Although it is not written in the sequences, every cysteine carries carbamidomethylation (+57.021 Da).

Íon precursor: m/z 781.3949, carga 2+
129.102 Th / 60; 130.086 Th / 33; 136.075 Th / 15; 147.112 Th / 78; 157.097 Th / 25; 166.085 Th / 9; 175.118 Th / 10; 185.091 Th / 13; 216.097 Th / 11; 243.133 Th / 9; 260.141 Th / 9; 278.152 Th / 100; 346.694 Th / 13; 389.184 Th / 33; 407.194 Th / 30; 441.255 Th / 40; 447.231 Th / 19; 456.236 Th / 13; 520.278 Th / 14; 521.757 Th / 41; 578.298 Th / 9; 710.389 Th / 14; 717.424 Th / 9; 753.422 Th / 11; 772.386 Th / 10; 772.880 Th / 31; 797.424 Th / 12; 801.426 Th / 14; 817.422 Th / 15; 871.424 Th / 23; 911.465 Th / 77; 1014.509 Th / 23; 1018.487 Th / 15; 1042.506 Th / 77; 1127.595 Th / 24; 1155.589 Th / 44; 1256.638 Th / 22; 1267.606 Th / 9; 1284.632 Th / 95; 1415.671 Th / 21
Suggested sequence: RGVQPTASNMLEMK
ID confidence: almost certain, 99%
Modifications: none; Calculated monoisotopic mass: 1560.7752 Da; Mass error: +0.0 ppm; Bond coverage: 8 of 13; Taxon: Sparus aurata; Precursor neutral mass: 1560.775 Da
Fragment assignments:
147.112: y1
278.152: y2
407.194: y3
520.278: y4
441.255: b4
710.389: b7
797.424: b8
911.465: b9
456.236: b9^2
1042.506: b10
521.757: b10^2
1155.589: b11
578.298: b11^2
1284.632: b12
1415.671: b13
129.102: y1-18
130.086: y1-17
260.141: y2-18
389.184: y3-18
346.694: b7-18^2
447.231: b9-18^2
1267.606: b12-17
1014.509: a10
1127.595: a11
1256.638: a12
772.386: p-18^2
772.880: p-17^2
157.097: GV internal
243.133: LE internal

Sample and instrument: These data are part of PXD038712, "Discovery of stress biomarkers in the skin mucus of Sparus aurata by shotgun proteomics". The sample is from Sparus aurata. Protease: trypsin. Acquired on Q Exactive.